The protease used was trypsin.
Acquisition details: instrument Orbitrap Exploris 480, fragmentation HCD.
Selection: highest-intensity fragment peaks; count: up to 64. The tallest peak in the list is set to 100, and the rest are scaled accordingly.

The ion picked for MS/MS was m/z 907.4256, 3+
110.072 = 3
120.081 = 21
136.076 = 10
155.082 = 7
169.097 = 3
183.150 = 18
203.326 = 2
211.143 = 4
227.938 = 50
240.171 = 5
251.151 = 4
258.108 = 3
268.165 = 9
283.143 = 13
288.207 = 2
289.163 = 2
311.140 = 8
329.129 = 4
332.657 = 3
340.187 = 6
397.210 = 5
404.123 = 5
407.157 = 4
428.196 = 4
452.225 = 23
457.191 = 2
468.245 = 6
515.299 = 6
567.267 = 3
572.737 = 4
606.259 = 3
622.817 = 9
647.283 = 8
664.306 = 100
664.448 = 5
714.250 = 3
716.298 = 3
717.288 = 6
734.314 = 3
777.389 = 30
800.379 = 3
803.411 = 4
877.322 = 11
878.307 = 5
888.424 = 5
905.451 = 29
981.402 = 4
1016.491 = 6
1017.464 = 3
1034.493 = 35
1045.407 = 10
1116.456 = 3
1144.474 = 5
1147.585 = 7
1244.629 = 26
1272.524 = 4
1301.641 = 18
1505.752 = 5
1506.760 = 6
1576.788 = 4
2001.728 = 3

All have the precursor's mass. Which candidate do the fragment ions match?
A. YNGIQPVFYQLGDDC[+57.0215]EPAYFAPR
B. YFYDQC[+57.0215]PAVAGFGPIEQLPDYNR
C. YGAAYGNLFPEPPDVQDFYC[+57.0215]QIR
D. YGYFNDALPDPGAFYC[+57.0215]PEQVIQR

(B)
Looking at matched b and y ions, we get 0 for A, 19 for B, 1 for C and 0 for D.

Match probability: 0.99
Fragment matches: 664.31 -> y5 | 1034.49 -> y8 | 777.39 -> y6 | 905.45 -> y7 | 1244.63 -> y10 | 452.23 -> y3 | 120.08 -> Imm-F | 1301.64 -> y11 | 183.15 -> int(PI-CO) | 283.14 -> a2 | 877.32 -> b6 | 1045.41 -> b8 | 136.08 -> Imm-Y | 268.17 -> int(PAV) | 622.82 -> y10++ | 311.14 -> b2 | 647.28 -> y5-NH3 | 1147.59 -> y9 | 155.08 -> int(GP) | 340.19 -> int(PIE) | 717.29 -> b5 | 1016.49 -> y8-H2O | 468.25 -> int(PIEQ) | 1506.76 -> y13 M+1 | 1505.75 -> y13 | 1144.47 -> b9 | 888.42 -> y7-NH3 | 404.12 -> int(DQC[+57.0215]) | 397.21 -> int(GPIE) | 407.16 -> int(YDQ) | 1576.79 -> y14 | 211.14 -> int(PI) | 1272.52 -> b11 | 329.13 -> int(C[+57.0215]PA) | 428.20 -> int(C[+57.0215]PAV) | 1017.46 -> y8-NH3 | 258.11 -> int(EQ) | 332.66 -> y5++ | 169.10 -> int(PA) | 289.16 -> y2